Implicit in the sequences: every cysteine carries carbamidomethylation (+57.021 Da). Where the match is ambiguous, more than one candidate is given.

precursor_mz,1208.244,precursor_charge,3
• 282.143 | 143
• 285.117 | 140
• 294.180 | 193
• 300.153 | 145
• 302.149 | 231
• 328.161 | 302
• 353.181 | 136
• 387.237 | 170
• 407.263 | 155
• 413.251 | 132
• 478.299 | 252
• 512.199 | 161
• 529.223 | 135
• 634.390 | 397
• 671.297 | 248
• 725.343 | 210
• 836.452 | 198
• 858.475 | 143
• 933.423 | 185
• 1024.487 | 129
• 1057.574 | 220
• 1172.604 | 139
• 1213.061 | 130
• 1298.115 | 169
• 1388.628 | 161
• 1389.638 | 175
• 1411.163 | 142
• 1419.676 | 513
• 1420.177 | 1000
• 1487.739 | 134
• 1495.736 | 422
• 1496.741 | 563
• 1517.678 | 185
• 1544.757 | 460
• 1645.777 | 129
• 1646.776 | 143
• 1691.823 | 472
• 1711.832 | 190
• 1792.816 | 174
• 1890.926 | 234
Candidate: AAQGIDDIPFGITSN[Deamidated]TDIFKEYEMESDGVALFK [0.75]; else AAQGIDDIPFGITSNTDIFKEYEMESDGVALFK via the M+1 peak [0.05]
Precursor neutral mass: 3621.710 Da
Labelled peaks (top candidate): 1420.177 (y25^2) | 634.390 (y6) | 328.161 (b4) | 478.299 (y4) | 671.297 (b7) | 302.149 (internal PFG) | 836.452 (y8) | 294.180 (y2) | 1517.678 (y13) | 1389.638 (y12 iso1) | 1792.816 (y15) | 1298.115 (y23^2) | 1388.628 (y12) | 407.263 (y3) | 1646.776 (y14 iso1) | 1411.163 (y25-H2O^2) | 1213.061 (y21^2) | 1645.777 (y14)

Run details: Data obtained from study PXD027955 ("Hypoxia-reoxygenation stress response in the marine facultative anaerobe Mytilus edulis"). Sample species: Mytilus edulis. The sample: material: digestive gland mitochondria; extract: phosphoprotein enrichment; treatment: normoxic control. Enzyme: trypsin. Note that the instrument was Q Exactive.